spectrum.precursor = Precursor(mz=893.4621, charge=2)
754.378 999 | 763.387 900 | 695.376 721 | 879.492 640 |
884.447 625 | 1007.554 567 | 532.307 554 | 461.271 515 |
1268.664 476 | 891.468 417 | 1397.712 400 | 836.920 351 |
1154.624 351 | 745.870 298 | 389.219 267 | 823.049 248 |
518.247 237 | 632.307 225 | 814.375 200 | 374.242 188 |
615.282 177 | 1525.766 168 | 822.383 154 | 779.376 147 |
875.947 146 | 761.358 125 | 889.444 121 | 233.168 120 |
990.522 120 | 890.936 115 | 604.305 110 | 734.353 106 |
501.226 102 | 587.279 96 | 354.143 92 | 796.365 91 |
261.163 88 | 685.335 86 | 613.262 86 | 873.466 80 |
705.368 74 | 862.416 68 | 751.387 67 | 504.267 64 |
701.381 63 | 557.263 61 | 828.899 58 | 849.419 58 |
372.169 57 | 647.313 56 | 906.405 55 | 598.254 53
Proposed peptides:
#1 LFQENFQK(+56.03)YASGVAK [90%]
Mods: propionylation on K8 | Molecular formula: C83H124N20O24 | Precursor mass error: -0.0 ppm | Explained intensity: 71% | Backbone bonds with an ion: 11 of 14 | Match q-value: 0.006 | Order taken from the database: G12-K15
Identified fragments:
754.378 999 (y13-H2O++) | 763.387 900 (y13++) | 695.376 721 (y7) | 879.492 640 (y8) |
884.447 625 (prec-H2O++) | 1007.554 567 (y9) | 532.307 554 (y6) | 461.271 515 (y5) |
1268.664 476 (y11) | 891.468 417 (none) | 1397.712 400 (y12) | 836.920 351 (y14++) |
1154.624 351 (y10) | 745.870 298 (none) | 389.219 267 (b3) | 823.049 248 (none) |
518.247 237 (none) | 632.307 225 (b5) | 814.375 200 (none) | 374.242 188 (y4) |
615.282 177 (b5-NH3) | 1525.766 168 (y13) | 822.383 154 (none) | 779.376 147 (b6) |
875.947 146 (none) | 761.358 125 (b6-H2O) | 889.444 121 (none) | 233.168 120 (a2) |
990.522 120 (y9-NH3) | 890.936 115 (none) | 604.305 110 (none) | 734.353 106 (none) |
501.226 102 (none) | 587.279 96 (none) | 354.143 92 (none) | 796.365 91 (none) |
261.163 88 (b2) | 685.335 86 (none) | 613.262 86 (none) | 873.466 80 (none) |
705.368 74 (none) | 862.416 68 (none) | 751.387 67 (none) | 504.267 64 (none) |
701.381 63 (none) | 557.263 61 (none) | 828.899 58 (none) | 849.419 58 (none) |
372.169 57 (none) | 647.313 56 (none) | 906.405 55 (none) | 598.254 53 (none)

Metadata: Protein cleavage by trypsin.